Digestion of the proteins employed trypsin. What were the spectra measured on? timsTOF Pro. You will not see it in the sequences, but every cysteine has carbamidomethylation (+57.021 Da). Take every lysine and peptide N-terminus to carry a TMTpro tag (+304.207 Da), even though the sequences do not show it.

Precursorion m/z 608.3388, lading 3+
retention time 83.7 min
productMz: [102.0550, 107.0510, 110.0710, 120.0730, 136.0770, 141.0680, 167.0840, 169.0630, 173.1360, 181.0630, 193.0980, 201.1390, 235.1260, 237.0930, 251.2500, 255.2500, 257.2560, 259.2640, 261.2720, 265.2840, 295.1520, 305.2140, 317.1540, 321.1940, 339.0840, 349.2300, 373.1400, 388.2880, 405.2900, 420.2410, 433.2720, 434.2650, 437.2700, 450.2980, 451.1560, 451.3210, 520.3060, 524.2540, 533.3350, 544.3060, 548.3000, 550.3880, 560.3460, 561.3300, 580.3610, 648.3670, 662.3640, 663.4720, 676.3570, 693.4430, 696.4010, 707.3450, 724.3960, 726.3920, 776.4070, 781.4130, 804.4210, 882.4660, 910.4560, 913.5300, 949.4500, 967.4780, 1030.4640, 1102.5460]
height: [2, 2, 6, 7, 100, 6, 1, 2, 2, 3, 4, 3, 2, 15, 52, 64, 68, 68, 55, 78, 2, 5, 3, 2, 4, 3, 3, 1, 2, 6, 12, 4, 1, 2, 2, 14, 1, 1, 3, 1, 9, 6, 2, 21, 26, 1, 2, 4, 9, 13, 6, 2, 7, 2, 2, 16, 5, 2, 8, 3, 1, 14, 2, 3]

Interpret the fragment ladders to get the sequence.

The precursor at m/z 608.3388 with charge 3+ has a neutral mass of 1821.995 Da.

y ions read from the C-terminal end; the starting point is water plus a proton (19.018):
y1 451.3210: +432.3032 = K(+304.21)
y2 580.3610: +129.0400 = E
y3 693.4430: +113.0820 = L/I
y5 913.5300: +220.0870 = maybe G + Y; order not shown
From the final y ion to the full peptide (MH+): 909.47 = a stretch that the mass alone does not identify

b ions, from the N-terminus, starting at a proton (1.007):
b1 433.2720: +432.2647 = Q with the terminal +304.21
b2 561.3300: +128.0580 = Q
b3 724.3960: +163.0660 = Y
b4 781.4130: +57.0170 = G
b5 910.4560: +129.0430 = E
b6 967.4780: +57.0220 = G

Joining the ladders at b 967.4780 and y 693.4430: 163.09 = Y

The peptide assignment is QQYGEGYIEK, for which the calculated mass is 1821.976 Da. Caveat: nothing in these steps tells L from I.

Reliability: 90%
Explained peaks: immonium E (102.0550), immonium Y (136.0770), intact tag (305.2140), y4-NH3^2 (420.2410), b1 (433.2720), y1 (451.3210), a2 (533.3350), b2-NH3 (544.3060), b2 (561.3300), y2 (580.3610), y3 (693.4430), a3 (696.4010), b3 (724.3960), b4 (781.4130), a5 (882.4660), b5 (910.4560), y5 (913.5300), b6 (967.4780)